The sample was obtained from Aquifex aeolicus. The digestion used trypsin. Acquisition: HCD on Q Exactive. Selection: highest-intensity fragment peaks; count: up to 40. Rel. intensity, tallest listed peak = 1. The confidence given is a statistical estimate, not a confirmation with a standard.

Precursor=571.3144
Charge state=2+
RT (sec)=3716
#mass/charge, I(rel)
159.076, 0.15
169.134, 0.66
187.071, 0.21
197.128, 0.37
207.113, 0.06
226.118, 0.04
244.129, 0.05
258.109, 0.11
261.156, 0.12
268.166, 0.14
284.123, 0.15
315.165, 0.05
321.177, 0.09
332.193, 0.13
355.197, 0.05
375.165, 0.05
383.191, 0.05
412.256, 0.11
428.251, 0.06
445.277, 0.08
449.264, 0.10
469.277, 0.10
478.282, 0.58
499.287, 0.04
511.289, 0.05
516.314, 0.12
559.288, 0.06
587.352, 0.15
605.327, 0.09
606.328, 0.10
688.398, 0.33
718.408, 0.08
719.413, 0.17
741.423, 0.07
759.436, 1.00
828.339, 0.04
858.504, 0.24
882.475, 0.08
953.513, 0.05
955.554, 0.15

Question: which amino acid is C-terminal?
Lysine, K.

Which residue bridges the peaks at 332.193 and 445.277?
Here the gap is 113.084, a match for leucine or isoleucine (L/I) with its residue mass of 113.084.

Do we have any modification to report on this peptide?
No modifications to list.

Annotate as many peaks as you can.
| m/z | ion |
|---|---|
| 261.156 | y2 +NK |
| 332.193 | y3 +A |
| 445.277 | y4 +L |
| 516.314 | y5 +A |
| 587.352 | y6 +A |
| 688.398 | y7 +T |
| 759.436 | y8 +A |
| 858.504 | y9 +V |
| 955.554 | y10 +P |
| 478.282 | y10++ |
| 187.071 | b2 +AD |
| 284.123 | b3 +P |
| 383.191 | b4 +V |
| 244.129 | y2-NH3 |
| 315.165 | y3-NH3 |
| 428.251 | y4-NH3 |
| 499.287 | y5-NH3 |
| 741.423 | y8-H2O |
| 469.277 | y10-H2O++ |
| 159.076 | a2 |
| 355.197 | a4 |
| 169.134 | internal PV-CO |
| 197.128 | internal PV |
| 268.166 | internal PVA |
| 511.289 | internal PVATAA |

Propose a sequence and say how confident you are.
* ADPVATAALANK, probability 99%
Likely interfering peptide: ADAYLNAVSSK (2+), giving b3 258.109, y3 321.177, y6 605.327, y7 718.408